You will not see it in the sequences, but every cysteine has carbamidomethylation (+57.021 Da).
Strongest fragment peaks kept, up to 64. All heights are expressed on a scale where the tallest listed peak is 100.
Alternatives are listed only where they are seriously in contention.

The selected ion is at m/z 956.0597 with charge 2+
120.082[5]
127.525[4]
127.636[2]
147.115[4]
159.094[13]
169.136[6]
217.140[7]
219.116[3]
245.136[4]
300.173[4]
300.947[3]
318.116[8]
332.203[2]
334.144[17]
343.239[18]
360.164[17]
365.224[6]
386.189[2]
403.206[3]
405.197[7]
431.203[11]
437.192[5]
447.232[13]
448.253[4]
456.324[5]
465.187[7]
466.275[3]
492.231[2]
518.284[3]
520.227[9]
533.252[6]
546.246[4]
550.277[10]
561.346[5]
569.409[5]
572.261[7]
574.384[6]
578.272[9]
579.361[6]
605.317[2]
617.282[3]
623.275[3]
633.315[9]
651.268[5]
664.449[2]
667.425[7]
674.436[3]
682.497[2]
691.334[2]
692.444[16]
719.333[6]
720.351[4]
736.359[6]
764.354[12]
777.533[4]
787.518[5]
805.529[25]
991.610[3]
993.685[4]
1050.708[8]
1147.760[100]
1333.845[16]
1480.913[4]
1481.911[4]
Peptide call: LMDAFWPGPLTILLPVK 0.99
Chemical formula: C94H147N19O21S; Calculated mass: 1910.0740 Da; Share of listed intensity explained: 68%; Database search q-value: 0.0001; Stretches of unproven order: L1-M2, P9-T11, P15-V16
Labelled peaks: {"1147.760": "y11", "343.239": "y3", "360.164": "b3", "334.144": "int. DAF", "1333.845": "y12", "159.094": "immonium W", "764.354": "b6", "431.203": "b4", "550.277": "a5", "578.272": "b5", "520.227": "int. DAFW", "318.116": "int. MDA", "1050.708": "y10", "405.197": "int. AFW", "667.425": "y12^2", "465.187": "int. MDAF", "217.140": "a2", "574.384": "y11^2", "736.359": "a6", "579.361": "int. PGPLTI", "365.224": "int. PGPL", "456.324": "y4", "120.082": "immonium F", "569.409": "y5", "245.136": "b2", "993.685": "y9", "1480.913": "y13", "1481.911": "y13+i", "147.115": "y1", "466.275": "int. PGPLT", "219.116": "int. AF", "403.206": "a4", "682.497": "y6"}

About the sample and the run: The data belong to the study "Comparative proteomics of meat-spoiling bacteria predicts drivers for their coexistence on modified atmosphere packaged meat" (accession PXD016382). Conditions of this sample: material: bacterial cells; medium: meat simulation medium; time: exponential growth phase. Digest: trypsin. Mass spectrometer Q Exactive HF-X, fragmentation HCD.